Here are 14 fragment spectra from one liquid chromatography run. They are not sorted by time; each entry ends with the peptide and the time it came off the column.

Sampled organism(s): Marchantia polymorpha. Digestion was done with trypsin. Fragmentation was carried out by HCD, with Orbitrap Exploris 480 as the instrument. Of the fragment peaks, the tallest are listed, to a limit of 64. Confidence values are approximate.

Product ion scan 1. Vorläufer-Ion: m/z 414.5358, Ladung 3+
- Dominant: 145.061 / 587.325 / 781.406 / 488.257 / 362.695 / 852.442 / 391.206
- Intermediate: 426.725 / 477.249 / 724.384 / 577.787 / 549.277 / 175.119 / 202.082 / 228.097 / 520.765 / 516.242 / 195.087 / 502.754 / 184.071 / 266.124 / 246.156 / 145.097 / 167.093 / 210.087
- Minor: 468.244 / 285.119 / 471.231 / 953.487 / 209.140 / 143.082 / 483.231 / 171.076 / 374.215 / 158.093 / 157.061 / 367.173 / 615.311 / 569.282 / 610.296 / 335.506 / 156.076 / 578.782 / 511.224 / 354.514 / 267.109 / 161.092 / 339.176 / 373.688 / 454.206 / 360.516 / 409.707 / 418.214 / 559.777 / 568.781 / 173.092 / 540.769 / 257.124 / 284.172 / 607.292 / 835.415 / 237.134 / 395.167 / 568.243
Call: SGGSTAGHVNQAR [confident, 99%]
Assignments: 145.061 (b2), 587.325 (y5), 781.406 (y7), 488.257 (y4), 362.695 (y6^2), 852.442 (y8), 391.206 (y7^2), 426.725 (y8^2), 477.249 (y9^2), 724.384 (y6), 577.787 (y12^2), 549.277 (y11^2), 175.119 (y1), 202.082 (b3), 520.765 (y10^2), 195.087 (GH internal), 184.071 (b3-H2O), 266.124 (AGH internal), 246.156 (y2), 145.097 (TA-CO internal), 167.093 (GH-CO internal), 468.244 (y9-H2O^2), 471.231 (y4-NH3), 953.487 (y9), 209.140 (HV-CO internal), 374.215 (y3), 158.093 (y1-NH3), 367.173 (TAGH internal), 569.282 (y12-H2O^2 M+1), 418.214 (y8-NH3^2), 568.781 (y12-H2O^2), 173.092 (TA internal), 835.415 (y8-NH3), 237.134 (HV internal)
RT (min): 9.8

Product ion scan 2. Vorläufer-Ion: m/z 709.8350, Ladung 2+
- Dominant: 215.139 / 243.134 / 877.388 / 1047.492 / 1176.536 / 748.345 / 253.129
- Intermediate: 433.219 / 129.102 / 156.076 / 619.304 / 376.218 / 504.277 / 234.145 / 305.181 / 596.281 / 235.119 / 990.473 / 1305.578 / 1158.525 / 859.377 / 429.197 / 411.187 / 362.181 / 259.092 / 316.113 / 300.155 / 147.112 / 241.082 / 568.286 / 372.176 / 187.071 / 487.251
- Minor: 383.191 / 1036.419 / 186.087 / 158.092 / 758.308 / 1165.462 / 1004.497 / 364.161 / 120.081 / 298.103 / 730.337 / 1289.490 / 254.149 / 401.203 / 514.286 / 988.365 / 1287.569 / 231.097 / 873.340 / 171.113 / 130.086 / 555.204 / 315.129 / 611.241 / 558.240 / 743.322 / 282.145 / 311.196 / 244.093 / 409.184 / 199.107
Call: IEEGLEEDQAASK [confident, 99%]
Assignments: 215.139 (a2), 243.134 (b2), 877.388 (y8), 1047.492 (y10), 1176.536 (y11), 748.345 (y7), 129.102 (y1-H2O), 619.304 (y6), 376.218 (y4), 504.277 (y5), 234.145 (y2), 305.181 (y3), 990.473 (y9), 1305.578 (y12), 1158.525 (y11-H2O), 859.377 (y8-H2O), 429.197 (b4), 411.187 (b4-H2O), 259.092 (EE internal), 316.113 (EEG internal), 300.155 (EGL internal), 147.112 (y1), 241.082 (EE-H2O internal), 372.176 (b3), 187.071 (EG internal), 487.251 (y5-NH3), 298.103 (EEG-H2O internal), 730.337 (y7-H2O), 401.203 (a4), 1287.569 (y12-H2O), 231.097 (EE-CO internal), 171.113 (GL internal), 130.086 (y1-NH3), 315.129 (DQA internal), 282.145 (EGL-H2O internal), 244.093 (DQ internal)
RT (min): 41.4

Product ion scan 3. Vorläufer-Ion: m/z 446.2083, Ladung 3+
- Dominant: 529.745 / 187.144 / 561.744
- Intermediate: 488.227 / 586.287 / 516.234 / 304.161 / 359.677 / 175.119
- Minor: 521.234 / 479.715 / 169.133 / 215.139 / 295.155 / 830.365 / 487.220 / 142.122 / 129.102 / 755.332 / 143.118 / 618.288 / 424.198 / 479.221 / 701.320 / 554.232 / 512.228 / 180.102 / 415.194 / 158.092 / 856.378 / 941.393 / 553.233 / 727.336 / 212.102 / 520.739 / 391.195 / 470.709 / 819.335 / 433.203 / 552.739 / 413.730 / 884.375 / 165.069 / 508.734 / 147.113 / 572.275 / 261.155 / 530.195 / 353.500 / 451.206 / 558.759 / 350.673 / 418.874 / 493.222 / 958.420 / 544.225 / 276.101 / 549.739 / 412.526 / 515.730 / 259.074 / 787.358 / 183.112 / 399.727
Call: TIM(+15.99)QEEREER [confident, 99%]
Assignments: 529.745 (y8-CH4SO^2), 187.144 (a2), 561.744 (y8^2), 488.227 (y7^2), 586.287 (y9-CH4SO^2), 304.161 (y2), 359.677 (y5^2), 175.119 (y1), 479.715 (y7-NH3^2), 215.139 (b2), 295.155 (y4^2), 830.365 (y6-NH3), 618.288 (y9^2), 424.198 (y6^2), 479.221 (y7-H2O^2), 701.320 (y5-NH3), 415.194 (y3-H2O), 158.092 (y1-NH3), 553.233 (y8-NH3^2), 433.203 (y3), 552.739 (y8-H2O^2), 572.275 (y4-NH3), 350.673 (y5-H2O^2), 958.420 (y7-NH3), 276.101 (M(+15.99)Q internal), 412.526 (y9^3)
RT (min): 18.0

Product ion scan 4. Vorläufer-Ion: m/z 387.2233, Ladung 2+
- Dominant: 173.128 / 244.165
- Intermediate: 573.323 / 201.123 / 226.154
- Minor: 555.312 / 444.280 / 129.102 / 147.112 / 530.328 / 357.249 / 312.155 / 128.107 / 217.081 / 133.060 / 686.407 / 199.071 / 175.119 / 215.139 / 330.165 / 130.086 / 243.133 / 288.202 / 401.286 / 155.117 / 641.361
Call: SLESLPK [confident, 99%]
Assignments: 173.128 (a2), 244.165 (y2), 573.323 (y5), 201.123 (b2), 226.154 (y2-H2O), 555.312 (y5-H2O), 444.280 (y4), 129.102 (y1-H2O), 147.112 (y1), 357.249 (y3), 312.155 (b3-H2O), 217.081 (ES internal), 686.407 (y6), 199.071 (ES-H2O internal), 215.139 (LE-CO internal), 330.165 (b3), 130.086 (y1-NH3), 243.133 (LE internal)
RT (min): 42.0

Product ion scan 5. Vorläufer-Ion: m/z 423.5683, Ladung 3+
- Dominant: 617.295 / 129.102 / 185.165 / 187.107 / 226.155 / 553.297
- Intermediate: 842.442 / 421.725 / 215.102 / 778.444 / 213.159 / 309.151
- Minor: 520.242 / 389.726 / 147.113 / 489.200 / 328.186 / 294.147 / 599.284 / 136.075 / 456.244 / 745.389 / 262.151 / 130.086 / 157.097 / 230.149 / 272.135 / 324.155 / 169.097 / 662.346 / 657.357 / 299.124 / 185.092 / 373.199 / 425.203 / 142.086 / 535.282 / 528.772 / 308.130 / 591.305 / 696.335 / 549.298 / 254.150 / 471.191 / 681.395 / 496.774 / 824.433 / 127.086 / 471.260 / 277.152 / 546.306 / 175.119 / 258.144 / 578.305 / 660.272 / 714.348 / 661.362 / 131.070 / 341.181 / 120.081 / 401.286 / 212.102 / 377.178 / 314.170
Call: LVDVPKPPEM(+15.99)K [confident, 99%]
Assignments: 617.295 (y5), 129.102 (y1-H2O), 185.165 (a2), 187.107 (VD-CO internal), 226.155 (PK internal), 553.297 (y5-CH4SO), 842.442 (y7), 421.725 (y7^2), 215.102 (VD internal), 778.444 (y7-CH4SO), 213.159 (b2), 309.151 (y5^2), 520.242 (y4), 389.726 (y7-CH4SO^2), 147.113 (y1), 328.186 (b3), 294.147 (y2), 599.284 (y5-H2O), 456.244 (y4-CH4SO), 745.389 (y6), 130.086 (y1-NH3), 230.149 (y2-CH4SO), 324.155 (PPE internal), 373.199 (y6^2), 528.772 (y9^2), 696.335 (PKPPEM(+15.99) internal), 549.298 (PKPPE internal), 471.191 (PPEM(+15.99) internal), 681.395 (y6-CH4SO), 496.774 (y9-CH4SO^2), 824.433 (y7-H2O), 471.260 (y8^2), 277.152 (y5-CH4SO^2), 546.306 (y10-CH4SO^2), 578.305 (y10^2), 314.170 (VDV internal)
RT (min): 44.3

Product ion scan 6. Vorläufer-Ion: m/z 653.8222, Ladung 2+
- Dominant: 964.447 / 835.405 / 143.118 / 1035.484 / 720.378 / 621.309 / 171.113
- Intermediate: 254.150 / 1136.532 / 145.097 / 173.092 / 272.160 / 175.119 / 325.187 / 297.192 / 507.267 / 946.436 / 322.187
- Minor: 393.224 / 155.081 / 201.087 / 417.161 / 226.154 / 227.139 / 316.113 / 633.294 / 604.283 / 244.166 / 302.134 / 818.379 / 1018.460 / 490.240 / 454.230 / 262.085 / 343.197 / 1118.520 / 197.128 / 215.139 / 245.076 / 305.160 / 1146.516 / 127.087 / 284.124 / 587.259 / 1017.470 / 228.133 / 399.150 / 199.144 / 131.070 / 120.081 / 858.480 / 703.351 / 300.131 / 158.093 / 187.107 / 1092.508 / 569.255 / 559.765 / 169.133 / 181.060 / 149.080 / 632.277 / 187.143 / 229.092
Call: GLTAEDVNNAFR [confident, 99%]
Assignments: 964.447 (y8), 835.405 (y7), 143.118 (a2), 1035.484 (y9), 720.378 (y6), 621.309 (y5), 171.113 (b2), 254.150 (b3-H2O), 1136.532 (y10), 145.097 (TA-CO internal), 173.092 (TA internal), 272.160 (b3), 175.119 (y1), 325.187 (b4-H2O), 507.267 (y4), 946.436 (y8-H2O), 322.187 (y2), 393.224 (y3), 155.081 (TA-H2O internal), 201.087 (AE internal), 417.161 (TAED internal), 316.113 (AED internal), 604.283 (y5-NH3), 244.166 (a3), 302.134 (TAE internal), 818.379 (y7-NH3), 1018.460 (y9-NH3), 490.240 (y4-NH3), 454.230 (b5-H2O), 343.197 (b4), 1118.520 (y10-H2O), 197.128 (LT-H2O internal), 215.139 (LT internal), 245.076 (ED internal), 305.160 (y2-NH3), 284.124 (TAE-H2O internal), 1017.470 (y9-H2O), 120.081 (imm. F), 703.351 (y6-NH3), 300.131 (NNA internal), 158.093 (y1-NH3), 569.255 (b6-H2O), 559.765 (y10-H2O^2), 187.143 (LT-CO internal), 229.092 (NN internal)
RT (min): 71.9

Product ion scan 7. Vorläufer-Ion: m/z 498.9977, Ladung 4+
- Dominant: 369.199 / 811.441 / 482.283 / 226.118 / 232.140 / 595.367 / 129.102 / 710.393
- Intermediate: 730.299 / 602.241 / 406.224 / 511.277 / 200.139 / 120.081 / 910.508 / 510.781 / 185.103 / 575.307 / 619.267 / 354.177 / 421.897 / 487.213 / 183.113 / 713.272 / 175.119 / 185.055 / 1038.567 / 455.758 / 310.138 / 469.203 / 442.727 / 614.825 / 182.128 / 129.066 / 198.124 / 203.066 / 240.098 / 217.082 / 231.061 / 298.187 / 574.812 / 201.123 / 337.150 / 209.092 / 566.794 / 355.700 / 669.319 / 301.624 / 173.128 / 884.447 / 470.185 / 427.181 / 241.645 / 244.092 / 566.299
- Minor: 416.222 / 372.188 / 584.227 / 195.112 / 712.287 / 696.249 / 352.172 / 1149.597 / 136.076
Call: DDKQDQPQQVTDLLHGR [confident, 99%]
Assignments: 369.199 (y3), 811.441 (y7), 482.283 (y4), 226.118 (QP internal), 232.140 (y2), 595.367 (y5), 710.393 (y6), 730.299 (b6), 602.241 (b5), 406.224 (y7^2), 511.277 (y9-NH3^2), 910.508 (y8), 510.781 (y9-H2O^2), 185.103 (y3^2), 575.307 (y10-NH3^2), 354.177 (QPQ internal), 421.897 (y11^3), 487.213 (b4), 183.113 (VT-H2O internal), 713.272 (b6-NH3), 175.119 (y1), 1038.567 (y9), 455.758 (y8^2), 469.203 (b4-H2O), 198.124 (QP-CO internal), 203.066 (a2), 217.082 (TD internal), 231.061 (b2), 298.187 (y5^2), 574.812 (y10-H2O^2), 201.123 (VT internal), 355.700 (y6^2), 669.319 (PQQVTD internal), 301.624 (b5^2), 173.128 (VT-CO internal), 470.185 (b4-NH3), 241.645 (y4^2), 244.092 (QD internal), 372.188 (DKQ internal), 584.227 (b5-H2O), 712.287 (b6-H2O), 352.172 (y3-NH3), 1149.597 (y10-NH3)
RT (min): 63.9

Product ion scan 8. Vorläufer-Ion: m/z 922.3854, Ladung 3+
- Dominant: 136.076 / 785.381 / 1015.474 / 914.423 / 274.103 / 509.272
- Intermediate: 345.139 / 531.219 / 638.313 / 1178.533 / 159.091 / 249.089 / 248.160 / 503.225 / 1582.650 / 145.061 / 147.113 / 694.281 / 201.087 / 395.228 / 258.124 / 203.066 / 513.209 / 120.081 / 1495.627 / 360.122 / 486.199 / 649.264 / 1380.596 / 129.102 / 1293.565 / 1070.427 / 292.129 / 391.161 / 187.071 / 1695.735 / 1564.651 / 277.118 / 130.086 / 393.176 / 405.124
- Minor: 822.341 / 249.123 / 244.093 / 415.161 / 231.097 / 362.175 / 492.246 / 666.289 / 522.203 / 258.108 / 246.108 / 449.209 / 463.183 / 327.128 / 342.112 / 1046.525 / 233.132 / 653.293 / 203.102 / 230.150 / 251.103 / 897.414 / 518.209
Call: SGEAWYQTM(+15.99)ISDSDYTEFENFTK [confident, 99%]
Assignments: 136.076 (imm. Y), 785.381 (y6), 1015.474 (y8), 914.423 (y7), 274.103 (b3), 509.272 (y4), 345.139 (b4), 531.219 (b5), 638.313 (y5), 1178.533 (y9), 159.091 (imm. W), 249.089 (TM(+15.99) internal), 248.160 (y2), 503.225 (a5), 1582.650 (y13), 145.061 (b2), 147.113 (y1), 694.281 (b6), 201.087 (EA internal), 395.228 (y3), 258.124 (AW internal), 203.066 (SD internal), 513.209 (b5-H2O), 120.081 (imm. F), 1495.627 (y12), 1380.596 (y11), 129.102 (y1-H2O), 1293.565 (y10), 1070.427 (b9), 292.129 (YQ internal), 391.161 (FEN internal), 187.071 (GE internal), 1695.735 (y14), 1564.651 (y13-H2O), 277.118 (EF internal), 130.086 (y1-NH3), 393.176 (YQT internal), 405.124 (SDSD internal), 822.341 (b7), 249.123 (FT internal), 244.093 (EN internal), 231.097 (TE internal), 362.175 (TM(+15.99)I internal), 492.246 (y4-NH3), 666.289 (a6), 258.108 (GEA internal), 246.108 (a3), 449.209 (TM(+15.99)IS internal), 463.183 (M(+15.99)ISD internal), 327.128 (b4-H2O), 203.102 (TE-CO internal), 230.150 (y2-H2O)
RT (min): 112.9

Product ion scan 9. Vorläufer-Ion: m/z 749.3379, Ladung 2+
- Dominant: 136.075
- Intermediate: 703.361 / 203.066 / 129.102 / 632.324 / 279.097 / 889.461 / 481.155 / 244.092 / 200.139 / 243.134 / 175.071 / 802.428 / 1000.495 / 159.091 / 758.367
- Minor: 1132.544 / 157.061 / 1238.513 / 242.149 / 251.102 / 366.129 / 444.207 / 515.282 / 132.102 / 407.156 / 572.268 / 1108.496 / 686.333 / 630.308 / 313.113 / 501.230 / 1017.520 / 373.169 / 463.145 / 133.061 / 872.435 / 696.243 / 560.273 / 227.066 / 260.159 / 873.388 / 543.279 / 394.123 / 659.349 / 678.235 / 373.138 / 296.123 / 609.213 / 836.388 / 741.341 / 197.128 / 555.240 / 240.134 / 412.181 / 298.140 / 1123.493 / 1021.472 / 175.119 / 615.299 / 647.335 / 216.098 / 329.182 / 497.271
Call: SDYDQSVAKEDQL [confident, 99%]
Assignments: 136.075 (imm. Y), 703.361 (y6), 203.066 (b2), 632.324 (y5), 279.097 (DY internal), 889.461 (y8), 481.155 (b4), 244.092 (DQ internal), 200.139 (AK internal), 243.134 (y2-NH3), 175.071 (a2), 802.428 (y7), 1000.495 (y9-NH3), 1132.544 (y10), 1238.513 (b11), 242.149 (y2-H2O), 251.102 (DY-CO internal), 366.129 (b3), 444.207 (AKED internal), 132.102 (y1), 407.156 (YDQ internal), 686.333 (y6-NH3), 501.230 (KEDQ internal), 1017.520 (y9), 373.169 (KED internal), 463.145 (b4-H2O), 872.435 (y8-NH3), 696.243 (b6), 260.159 (y2), 394.123 (DYD internal), 678.235 (b6-H2O), 609.213 (b5), 1123.493 (b10), 615.299 (y5-NH3), 216.098 (QS internal), 329.182 (AKE internal)
RT (min): 58.4

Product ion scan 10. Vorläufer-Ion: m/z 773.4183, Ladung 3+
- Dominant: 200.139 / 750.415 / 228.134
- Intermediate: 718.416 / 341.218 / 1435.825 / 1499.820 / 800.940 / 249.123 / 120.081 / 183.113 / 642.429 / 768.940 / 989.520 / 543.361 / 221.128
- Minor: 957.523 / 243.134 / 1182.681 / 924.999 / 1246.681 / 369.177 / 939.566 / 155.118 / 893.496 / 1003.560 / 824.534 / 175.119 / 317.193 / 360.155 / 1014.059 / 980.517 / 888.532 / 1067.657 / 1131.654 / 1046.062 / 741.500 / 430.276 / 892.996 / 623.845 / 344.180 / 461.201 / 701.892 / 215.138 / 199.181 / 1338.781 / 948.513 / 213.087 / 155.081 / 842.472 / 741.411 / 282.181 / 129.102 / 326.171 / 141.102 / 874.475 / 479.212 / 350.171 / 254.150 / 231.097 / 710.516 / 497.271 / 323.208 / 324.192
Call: NLIETFTPGVDKDM(+15.99)VVLLAAR [confident, 99%]
Assignments: 200.139 (a2), 750.415 (y14^2), 228.134 (b2), 718.416 (y14-CH4SO^2), 341.218 (b3), 1435.825 (y14-CH4SO), 1499.820 (y14), 800.940 (y15^2), 249.123 (TF internal), 120.081 (imm. F), 642.429 (y6), 768.940 (y15-CH4SO^2), 989.520 (y18^2), 543.361 (y5), 221.128 (TF-CO internal), 957.523 (y18-CH4SO^2), 243.134 (IE internal), 1182.681 (y11-CH4SO), 924.999 (y17^2), 1246.681 (y11), 369.177 (PGVD internal), 939.566 (y9-CH4SO), 893.496 (y17-CH4SO^2 M+1), 1003.560 (y9), 824.534 (y8-CH4SO), 175.119 (y1), 317.193 (y3), 1014.059 (y19-CH4SO^2), 980.517 (y18-H2O^2), 888.532 (y8), 1067.657 (y10-CH4SO), 1131.654 (y10), 1046.062 (y19^2), 741.500 (y7), 430.276 (y4), 892.996 (y17-CH4SO^2), 623.845 (y11^2), 344.180 (IET internal), 701.892 (y13^2), 215.138 (IE-CO internal), 1338.781 (y13-CH4SO), 213.087 (ET-H2O internal), 155.081 (PG internal), 842.472 (y16-CH4SO^2), 741.411 (y14-H2O^2), 326.171 (IET-H2O internal), 874.475 (y16^2), 479.212 (ETFT internal), 350.171 (TFT internal), 254.150 (PGV internal), 231.097 (ET internal), 497.271 (PGVDK internal), 323.208 (b3-H2O), 324.192 (b3-NH3)
RT (min): 108.8

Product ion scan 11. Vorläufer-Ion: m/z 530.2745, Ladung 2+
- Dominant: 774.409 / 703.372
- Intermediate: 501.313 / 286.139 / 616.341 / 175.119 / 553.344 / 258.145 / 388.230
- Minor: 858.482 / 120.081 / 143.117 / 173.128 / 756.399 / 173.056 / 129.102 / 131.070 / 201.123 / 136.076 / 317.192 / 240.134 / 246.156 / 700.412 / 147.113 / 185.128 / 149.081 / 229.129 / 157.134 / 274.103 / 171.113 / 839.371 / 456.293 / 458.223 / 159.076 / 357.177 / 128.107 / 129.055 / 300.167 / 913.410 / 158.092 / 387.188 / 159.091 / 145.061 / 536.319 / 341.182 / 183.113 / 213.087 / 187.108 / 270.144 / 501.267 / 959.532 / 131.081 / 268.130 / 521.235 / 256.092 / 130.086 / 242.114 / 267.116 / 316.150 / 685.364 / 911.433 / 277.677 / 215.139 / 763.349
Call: DGIASDLAAAR [confident, 99%]
Assignments: 774.409 (y8), 703.372 (y7), 501.313 (y5), 286.139 (b3), 616.341 (y6), 175.119 (y1), 258.145 (a3), 388.230 (y4), 143.117 (GI-CO internal), 756.399 (y8-H2O), 173.056 (b2), 317.192 (y3), 246.156 (y2), 185.128 (IA internal), 229.129 (y2-NH3), 157.134 (IA-CO internal), 274.103 (ASD internal), 171.113 (GI internal), 159.076 (AS internal), 357.177 (b4), 300.167 (y3-NH3), 158.092 (y1-NH3), 387.188 (IASD internal), 145.061 (a2), 131.081 (AS-CO internal), 268.130 (b3-H2O), 256.092 (ASD-H2O internal), 316.150 (SDL internal), 685.364 (y7-H2O)
RT (min): 66.8

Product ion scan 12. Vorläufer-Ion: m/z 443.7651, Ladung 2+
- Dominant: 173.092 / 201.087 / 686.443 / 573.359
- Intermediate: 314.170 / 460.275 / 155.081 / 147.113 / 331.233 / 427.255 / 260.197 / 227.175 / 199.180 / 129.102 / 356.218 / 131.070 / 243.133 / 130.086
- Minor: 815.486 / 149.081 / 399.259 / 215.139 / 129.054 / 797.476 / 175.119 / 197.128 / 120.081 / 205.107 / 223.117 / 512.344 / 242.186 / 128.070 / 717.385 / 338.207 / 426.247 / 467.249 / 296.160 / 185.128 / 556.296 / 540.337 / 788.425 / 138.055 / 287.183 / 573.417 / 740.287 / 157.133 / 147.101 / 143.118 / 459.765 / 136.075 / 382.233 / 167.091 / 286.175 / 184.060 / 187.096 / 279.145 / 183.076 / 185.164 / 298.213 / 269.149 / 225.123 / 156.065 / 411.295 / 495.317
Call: AELLEALK [confident, 99%]
Assignments: 173.092 (a2), 201.087 (b2), 686.443 (y6), 573.359 (y5), 314.170 (b3), 460.275 (y4), 147.113 (y1), 331.233 (y3), 427.255 (b4), 260.197 (y2), 227.175 (LL internal), 199.180 (LL-CO internal), 129.102 (y1-H2O), 356.218 (ELL internal), 243.133 (EL internal), 130.086 (y1-NH3), 815.486 (y7), 399.259 (a4), 215.139 (EL-CO internal), 797.476 (y7-H2O), 242.186 (y2-H2O), 338.207 (ELL-H2O internal), 296.160 (b3-H2O), 185.128 (AL internal), 556.296 (b5), 287.183 (y5^2), 157.133 (AL-CO internal), 286.175 (a3), 183.076 (b2-H2O), 225.123 (EL-H2O internal)
RT (min): 71.0

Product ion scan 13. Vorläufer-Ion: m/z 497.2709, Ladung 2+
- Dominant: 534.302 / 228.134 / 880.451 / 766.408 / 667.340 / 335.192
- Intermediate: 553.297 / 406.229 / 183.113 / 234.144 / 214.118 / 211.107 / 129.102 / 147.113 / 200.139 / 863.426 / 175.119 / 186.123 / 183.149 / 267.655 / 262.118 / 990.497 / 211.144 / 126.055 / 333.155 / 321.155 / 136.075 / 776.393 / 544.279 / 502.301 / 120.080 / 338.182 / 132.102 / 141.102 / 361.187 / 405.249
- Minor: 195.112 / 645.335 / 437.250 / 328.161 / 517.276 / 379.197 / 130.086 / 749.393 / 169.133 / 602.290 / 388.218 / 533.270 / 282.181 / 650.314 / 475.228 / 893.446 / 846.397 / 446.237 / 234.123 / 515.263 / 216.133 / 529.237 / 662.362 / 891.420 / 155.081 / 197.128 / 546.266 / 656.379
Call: INVNFATSK [confident, 99%]
Assignments: 228.134 (b2), 880.451 (y8), 766.408 (y7), 667.340 (y6), 335.192 (y3), 553.297 (y5), 406.229 (y4), 234.144 (y2), 214.118 (NV internal), 211.107 (b2-NH3), 129.102 (y1-H2O), 147.113 (y1), 200.139 (a2), 863.426 (y8-NH3), 186.123 (NV-CO internal), 262.118 (NF internal), 333.155 (NFA internal), 120.080 (imm. F), 361.187 (VNF internal), 328.161 (NVN internal), 130.086 (y1-NH3), 388.218 (y4-H2O), 650.314 (y6-NH3), 475.228 (NVNF internal), 234.123 (NF-CO internal), 216.133 (y2-H2O)
Likely also present: LPPPPPGSSQPVYR, charge 3, m/z 497.94; its peaks: 175.119 (y1), 211.144 (b2), 338.182 (y2), 405.249 (b4), 437.250 (y3), 502.301 (b5), 534.302 (y4), 656.379 (b7), 662.362 (y5), 749.393 (y6), 893.446 (y8), 990.497 (y9)
RT (min): 54.6

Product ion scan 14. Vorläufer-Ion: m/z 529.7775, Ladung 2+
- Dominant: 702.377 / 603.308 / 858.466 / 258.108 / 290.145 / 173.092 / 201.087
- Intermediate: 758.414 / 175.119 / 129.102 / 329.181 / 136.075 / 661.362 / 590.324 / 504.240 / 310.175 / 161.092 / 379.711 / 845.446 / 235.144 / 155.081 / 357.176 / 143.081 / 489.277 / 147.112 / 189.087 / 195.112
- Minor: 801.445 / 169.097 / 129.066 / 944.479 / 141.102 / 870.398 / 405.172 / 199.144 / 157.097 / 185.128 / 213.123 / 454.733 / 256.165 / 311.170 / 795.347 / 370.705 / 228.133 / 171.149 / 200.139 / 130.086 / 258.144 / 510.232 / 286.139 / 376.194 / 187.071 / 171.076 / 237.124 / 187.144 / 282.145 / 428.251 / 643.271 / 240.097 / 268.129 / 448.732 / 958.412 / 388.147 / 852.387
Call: AEGVVVVDDR [confident, 99%]
Assignments: 702.377 (y6), 603.308 (y5), 858.466 (y8), 258.108 (b3), 290.145 (y2), 173.092 (a2), 201.087 (b2), 175.119 (y1), 129.102 (GV-CO internal), 329.181 (a4), 504.240 (y4), 357.176 (b4), 801.445 (y7), 405.172 (y3), 199.144 (VV internal), 157.097 (GV internal), 256.165 (GVV internal), 171.149 (VV-CO internal), 286.139 (EGV internal), 187.071 (EG internal), 240.097 (b3-H2O), 268.129 (EGV-H2O internal), 388.147 (y3-NH3)
RT (min): 45.3